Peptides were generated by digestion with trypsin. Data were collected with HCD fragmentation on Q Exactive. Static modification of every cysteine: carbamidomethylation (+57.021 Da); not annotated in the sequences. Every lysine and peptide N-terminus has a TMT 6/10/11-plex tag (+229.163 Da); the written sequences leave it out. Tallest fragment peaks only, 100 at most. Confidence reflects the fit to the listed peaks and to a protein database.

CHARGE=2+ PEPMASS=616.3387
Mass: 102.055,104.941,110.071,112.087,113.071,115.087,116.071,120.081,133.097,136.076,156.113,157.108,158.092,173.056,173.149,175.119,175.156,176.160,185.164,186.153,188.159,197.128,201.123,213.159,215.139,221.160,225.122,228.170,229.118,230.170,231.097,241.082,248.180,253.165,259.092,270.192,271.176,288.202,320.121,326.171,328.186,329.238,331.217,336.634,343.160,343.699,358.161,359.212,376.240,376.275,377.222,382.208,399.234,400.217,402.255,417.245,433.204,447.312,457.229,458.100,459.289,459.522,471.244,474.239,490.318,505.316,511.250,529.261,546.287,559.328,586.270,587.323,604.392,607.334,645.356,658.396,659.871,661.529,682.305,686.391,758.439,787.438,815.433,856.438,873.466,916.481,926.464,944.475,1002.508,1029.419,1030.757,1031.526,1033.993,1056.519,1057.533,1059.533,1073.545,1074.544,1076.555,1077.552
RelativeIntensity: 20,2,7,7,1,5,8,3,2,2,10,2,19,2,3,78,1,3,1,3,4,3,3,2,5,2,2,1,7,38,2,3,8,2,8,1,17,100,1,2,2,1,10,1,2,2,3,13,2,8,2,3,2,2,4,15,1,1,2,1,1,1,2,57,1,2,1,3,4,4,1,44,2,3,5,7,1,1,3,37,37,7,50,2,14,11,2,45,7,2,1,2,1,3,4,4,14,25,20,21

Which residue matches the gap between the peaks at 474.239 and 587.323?
Peak-to-peak difference 113.084; matches leucine or isoleucine (L/I), residue mass 113.084.

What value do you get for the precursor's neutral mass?
1230.663 Da = 2 × (m/z − 1.00728).

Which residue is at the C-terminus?
Arginine, i.e. R.

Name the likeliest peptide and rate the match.
  EDLVEEIR (99%)

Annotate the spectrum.
175.12 y1
288.20 y2
417.25 y3
546.29 y4
645.36 y5
758.44 y6
873.47 y7
359.21 b1
474.24 b2
587.32 b3
686.39 b4
815.43 b5
944.48 b6
157.11 y1-H2O
158.09 y1-NH3
270.19 y2-H2O
271.18 y2-NH3
399.23 y3-H2O
400.22 y3-NH3
529.26 y4-NH3
856.44 y7-NH3
926.46 b6-H2O
331.22 a1
559.33 a3
658.40 a4
787.44 a5
916.48 a6
607.33 precursor-H2O²⁺
185.16 internal LV-CO
201.12 internal DL-CO
213.16 internal LV
229.12 internal DL
231.10 internal EE-CO
241.08 internal EE-H2O
259.09 internal EE
328.19 internal DLV
358.16 internal VEE
457.23 internal DLVE
471.24 internal LVEE
102.06 Imm-E
112.09 Imm-R-NH3
230.17 intact tag

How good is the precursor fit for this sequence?
theoretical_mz=616.3402; error=-2.5 ppm.